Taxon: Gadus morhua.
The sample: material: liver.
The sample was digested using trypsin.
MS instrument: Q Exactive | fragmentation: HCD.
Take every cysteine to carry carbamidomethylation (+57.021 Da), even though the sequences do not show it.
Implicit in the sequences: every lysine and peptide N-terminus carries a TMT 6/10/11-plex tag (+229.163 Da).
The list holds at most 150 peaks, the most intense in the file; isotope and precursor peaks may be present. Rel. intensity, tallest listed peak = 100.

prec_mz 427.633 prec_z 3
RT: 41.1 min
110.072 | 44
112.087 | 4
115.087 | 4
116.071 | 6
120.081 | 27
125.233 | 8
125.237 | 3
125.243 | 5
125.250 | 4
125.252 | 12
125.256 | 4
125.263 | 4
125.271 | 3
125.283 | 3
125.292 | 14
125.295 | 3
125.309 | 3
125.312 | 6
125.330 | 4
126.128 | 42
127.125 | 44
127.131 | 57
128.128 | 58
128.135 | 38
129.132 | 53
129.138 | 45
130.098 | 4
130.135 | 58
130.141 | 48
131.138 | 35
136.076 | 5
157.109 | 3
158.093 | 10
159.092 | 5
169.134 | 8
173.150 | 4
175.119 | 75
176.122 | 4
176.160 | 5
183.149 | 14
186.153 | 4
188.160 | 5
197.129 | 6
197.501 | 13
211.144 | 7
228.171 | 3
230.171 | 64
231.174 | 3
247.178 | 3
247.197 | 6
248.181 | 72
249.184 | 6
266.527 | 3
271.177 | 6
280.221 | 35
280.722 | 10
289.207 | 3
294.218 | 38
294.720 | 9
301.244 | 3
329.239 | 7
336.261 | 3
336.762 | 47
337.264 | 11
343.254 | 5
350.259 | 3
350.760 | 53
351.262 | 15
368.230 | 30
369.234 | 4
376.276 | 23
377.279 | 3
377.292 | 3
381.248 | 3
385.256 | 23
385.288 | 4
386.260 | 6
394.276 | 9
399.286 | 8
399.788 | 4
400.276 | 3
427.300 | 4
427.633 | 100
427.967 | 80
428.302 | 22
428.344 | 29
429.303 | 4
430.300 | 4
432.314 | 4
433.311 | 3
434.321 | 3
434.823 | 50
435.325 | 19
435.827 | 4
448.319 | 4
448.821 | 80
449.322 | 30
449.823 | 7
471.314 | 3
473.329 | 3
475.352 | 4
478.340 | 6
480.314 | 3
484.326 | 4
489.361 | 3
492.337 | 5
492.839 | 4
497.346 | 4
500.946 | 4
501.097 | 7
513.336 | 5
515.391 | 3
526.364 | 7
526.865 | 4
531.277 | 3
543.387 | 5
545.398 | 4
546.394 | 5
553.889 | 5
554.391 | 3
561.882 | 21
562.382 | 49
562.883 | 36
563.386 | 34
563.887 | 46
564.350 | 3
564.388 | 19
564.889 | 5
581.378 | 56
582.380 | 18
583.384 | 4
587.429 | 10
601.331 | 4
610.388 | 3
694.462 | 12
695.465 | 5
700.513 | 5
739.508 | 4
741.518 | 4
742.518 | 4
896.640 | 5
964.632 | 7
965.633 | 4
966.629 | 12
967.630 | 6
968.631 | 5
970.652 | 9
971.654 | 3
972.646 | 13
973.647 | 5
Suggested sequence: KIPVPIR
Confidence: 99%
Could also be: none found
Intensity explained: 56%
Bond coverage: 6 of 6
Species: Gadus morhua
Explained peaks: 427.63 [p+++], 448.82 [b4++], 427.97 [p+++ iso1], 175.12 [y1], 230.17 [cleaved tag], 128.13 [reporter ion], 130.14 [reporter ion], 127.13 [reporter ion], 581.38 [y5], 129.13 [reporter ion], 350.76 [b2++], 130.14 [reporter ion], 129.14 [reporter ion], 127.13 [reporter ion], 126.13 [reporter ion], 294.22 [b1++], 128.14 [reporter ion], 131.14 [reporter ion], 449.32 [b4++ iso1], 368.23 [y3-NH3], 385.26 [y3], 428.30 [p+++ iso2], 582.38 [y5 iso1], 351.26 [b2++ iso1], 694.46 [y6], 158.09 [y1-NH3], 587.43 [b1], 294.72 [b1++ iso1], 399.29 [b3++], 449.82 [b4++ iso2], 386.26 [y3 iso1], 271.18 [y2-NH3], 553.89 [b6++], 695.47 [y6 iso1], 896.64 [b4], 700.51 [b2], 112.09 [Imm-R-NH3], 399.79 [b3++ iso1], 369.23 [y3-NH3 iso1], 497.35 [b5++], 176.12 [y1 iso1], 583.38 [y5 iso2], 484.33 [y4], 554.39 [b6++ iso1], 231.17 [cleaved tag iso1], 564.35 [y5-NH3], 157.11 [y1-H2O]